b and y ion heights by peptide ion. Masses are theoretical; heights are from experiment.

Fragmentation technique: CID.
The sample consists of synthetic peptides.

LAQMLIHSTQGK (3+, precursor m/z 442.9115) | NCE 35
147.113 | 1 = y1 / 185.128 | 18 = b2 / 204.134 | 1 = y2 / 217.124 | 1 = y4++ / 313.187 | 5 = b3
329.169 | 6 = y6++ / 332.193 | 1 = y3 / 385.711 | 5 = y7++ / 404.231 | 2 = b7++ / 433.241 | 6 = y4
498.271 | 1 = b9++ / 507.774 | 29 = y9++ / 520.273 | 4 = y5 / 557.312 | 2 = b5 / 571.803 | 100 = y10++
590.811 | 1 = b11++ / 607.322 | 64 = y11++ / 657.331 | 4 = y6 / 670.396 | 1 = b6 / 770.416 | 2 = y7
883.500 | 1 = y8 / 894.487 | 1 = b8 / 995.534 | 1 = b9 / 1014.540 | 1 = y9

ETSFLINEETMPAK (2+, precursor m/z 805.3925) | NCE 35
231.098 | 1 = b2 / 315.203 | 42 = y3 / 318.130 | 2 = b3 / 403.192 | 1 = y7++ / 446.243 | 16 = y4
460.213 | 1 = y8++ / 465.198 | 1 = b4 / 547.291 | 10 = y5 / 573.297 | 1 = y10++ / 578.282 | 9 = b5
646.831 | 5 = y11++ / 676.333 | 14 = y6 / 690.347 | 7 = y12++ / 691.366 | 15 = b6 / 740.871 | 3 = y13++
919.419 | 100 = y8 / 934.452 | 3 = b8 / 1032.503 | 65 = y9 / 1063.494 | 4 = b9 / 1145.587 | 28 = y10
1164.542 | 10 = b10 / 1292.656 | 5 = y11 / 1295.582 | 25 = b11 / 1379.688 | 5 = y12 / 1392.635 | 1 = b12
1463.672 | 6 = b13 / 1480.735 | 1 = y13

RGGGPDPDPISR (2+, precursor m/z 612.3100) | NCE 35
175.119 | 1 = y1 / 214.130 | 1 = b2 / 262.151 | 1 = y2 / 271.151 | 1 = b3 / 319.156 | 1 = b7++
328.173 | 1 = b4 / 375.235 | 1 = y3 / 376.670 | 1 = b8++ / 400.201 | 1 = y7++ / 425.196 | 1 = b9++
425.226 | 1 = b5 / 448.727 | 1 = y8++ / 472.288 | 100 = y4 / 525.254 | 1 = b11++ / 534.259 | 1 = y11++
540.253 | 84 = b6 / 587.315 | 1 = y5 / 637.305 | 1 = b7 / 684.367 | 63 = y6 / 752.332 | 80 = b8
799.394 | 1 = y7 / 849.385 | 1 = b9 / 896.447 | 1 = y8 / 953.469 | 1 = y9 / 962.469 | 1 = b10
1010.490 | 1 = y10 / 1049.501 | 1 = b11 / 1067.512 | 1 = y11

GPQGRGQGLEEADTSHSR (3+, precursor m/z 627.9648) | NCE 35
200.109 | 2 = y3++ / 243.625 | 4 = y4++ / 248.635 | 2 = b5++ / 262.151 | 16 = y2 / 277.146 | 1 = b6++
283.140 | 6 = b3 / 294.148 | 15 = y5++ / 340.162 | 1 = b4 / 341.175 | 3 = b7++ / 351.662 | 10 = y6++
369.686 | 2 = b8++ / 387.180 | 17 = y7++ / 399.210 | 29 = y3 / 426.228 | 10 = b9++ / 451.702 | 16 = y8++
486.242 | 45 = y4 / 490.749 | 21 = b10++ / 496.263 | 12 = b5 / 516.223 | 18 = y9++ / 553.284 | 7 = b6
555.270 | 35 = b11++ / 587.290 | 63 = y5 / 590.789 | 39 = b12++ / 601.276 | 13 = y11++ / 648.302 | 19 = b13++
665.305 | 3 = y12++ / 681.343 | 22 = b7 / 693.816 | 5 = y13++ / 698.826 | 15 = b14++ / 702.317 | 100 = y6
738.364 | 13 = b8 / 742.342 | 6 = b15++ / 771.866 | 1 = y14++ / 773.354 | 84 = y7 / 810.872 | 35 = b16++
851.448 | 40 = b9 / 854.388 | 12 = b17++ / 902.396 | 53 = y8 / 980.491 | 24 = b10 / 1031.439 | 35 = y9
1109.533 | 9 = b11 / 1144.523 | 1 = y10 / 1180.571 | 4 = b12 / 1201.544 | 3 = y11 / 1295.597 | 8 = b13
1396.645 | 1 = b14 / 1483.677 | 1 = b15